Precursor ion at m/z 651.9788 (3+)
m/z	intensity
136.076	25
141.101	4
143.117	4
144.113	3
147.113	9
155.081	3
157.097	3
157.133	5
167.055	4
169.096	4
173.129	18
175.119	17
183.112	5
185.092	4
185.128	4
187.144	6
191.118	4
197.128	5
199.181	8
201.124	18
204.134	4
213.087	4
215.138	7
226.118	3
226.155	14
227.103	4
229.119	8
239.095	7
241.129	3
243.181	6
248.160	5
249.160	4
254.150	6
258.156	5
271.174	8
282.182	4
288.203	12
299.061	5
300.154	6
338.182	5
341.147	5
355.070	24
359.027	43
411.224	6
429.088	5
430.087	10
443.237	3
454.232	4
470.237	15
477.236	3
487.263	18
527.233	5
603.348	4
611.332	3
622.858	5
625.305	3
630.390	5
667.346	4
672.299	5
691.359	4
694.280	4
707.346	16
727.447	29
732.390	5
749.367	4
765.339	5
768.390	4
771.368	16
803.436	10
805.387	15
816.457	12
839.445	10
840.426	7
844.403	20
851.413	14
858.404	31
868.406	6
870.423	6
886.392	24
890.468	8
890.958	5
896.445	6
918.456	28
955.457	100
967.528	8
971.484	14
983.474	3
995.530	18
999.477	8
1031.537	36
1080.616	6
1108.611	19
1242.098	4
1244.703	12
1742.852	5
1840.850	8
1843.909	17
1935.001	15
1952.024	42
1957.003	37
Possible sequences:
* ISVMGHGM[Oxidation]GIPSC[Carbamidomethyl]SIYTK - moderate
* ISVM[Oxidation]GHGMGIPSC[Carbamidomethyl]SIYTK - very low
Species: Enterobacter cloacae
Precursor neutral mass: 1952.915 Da
Peak assignments, taking the likeliest candidate:
y1: 147.113
y2: 248.160
y3: 411.224
y6: 771.368
y7: 858.404
y8: 955.457
y17: 1840.850
b2: 201.124
b9: 886.392
b10: 999.477
b13++: 672.299
y16-H2O++: 868.406
b2-H2O: 183.112
b3-H2O: 282.182
a2: 173.129
a10: 971.484
imm(Y): 136.076

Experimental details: Organism(s): Enterobacter cloacae. Recorded for this sample: strain: ATCC 23355; material: cell lysate; extract: streptavidin enrichment of click-labelled proteins. Protease: trypsin. Which instrument? Q Exactive Plus. Peaks come from MaxQuant's processed lists, in which most multiply charged fragments are given as 1+.